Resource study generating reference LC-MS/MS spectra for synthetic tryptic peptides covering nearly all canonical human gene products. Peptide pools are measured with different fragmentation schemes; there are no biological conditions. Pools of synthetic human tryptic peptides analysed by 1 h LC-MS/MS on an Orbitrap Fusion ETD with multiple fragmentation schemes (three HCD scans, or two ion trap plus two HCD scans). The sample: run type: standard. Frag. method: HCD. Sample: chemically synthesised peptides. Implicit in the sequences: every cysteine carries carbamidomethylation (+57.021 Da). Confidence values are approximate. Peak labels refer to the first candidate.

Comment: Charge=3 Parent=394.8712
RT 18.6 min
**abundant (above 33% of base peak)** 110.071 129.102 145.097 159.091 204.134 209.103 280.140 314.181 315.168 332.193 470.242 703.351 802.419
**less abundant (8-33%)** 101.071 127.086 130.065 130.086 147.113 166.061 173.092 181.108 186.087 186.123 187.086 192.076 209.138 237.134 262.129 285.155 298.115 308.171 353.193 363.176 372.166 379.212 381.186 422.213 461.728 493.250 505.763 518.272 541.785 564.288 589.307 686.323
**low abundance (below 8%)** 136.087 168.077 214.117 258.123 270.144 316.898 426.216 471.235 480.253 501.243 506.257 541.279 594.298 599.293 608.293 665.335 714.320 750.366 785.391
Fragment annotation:
- immonium Q, 101.071
- immonium H, 110.071
- y1-H2O, 129.102
- y1-NH3, 130.086
- a2, 145.097
- y1, 147.113
- immonium W, 159.091
- b2, 173.092
- AH-CO internal, 181.108
- NA internal, 186.087
- y2-H2O, 186.123
- y2, 204.134
- AH internal, 209.103
- HV-CO internal, 209.138
- VN internal, 214.117
- HV internal, 237.134
- AW internal, 258.123
- AAH internal, 280.140
- VNA internal, 285.155
- AHV internal, 308.171
- y3-H2O, 314.181
- y3-NH3, 315.168
- y3, 332.193
- a4, 353.193
- b4-H2O, 363.176
- NAW internal, 372.166
- b4, 381.186
- AHVN internal, 422.213
- y8-NH3^2, 461.728
- y8^2, 470.242
- VNAW internal, 471.235
- b5, 480.253
- y4-NH3, 501.243
- y9^2, 505.763
- y4, 518.272
- y10^2, 541.279
- y5, 589.307
- b6, 594.298
- b7, 665.335
- y6-NH3, 686.323
- y6, 703.351
- y7-NH3, 785.391
- y7, 802.419
Peptide candidates:
- TAAHVNAWQGK - very high, 99%
Modifications: none; Elemental formula: C52H79N17O15; Precursor error: -2.0 ppm; Explained intensity: 83%; Bonds covered: 10 of 10; Observed mass: 1181.592 Da; Residues the ladder does not order: none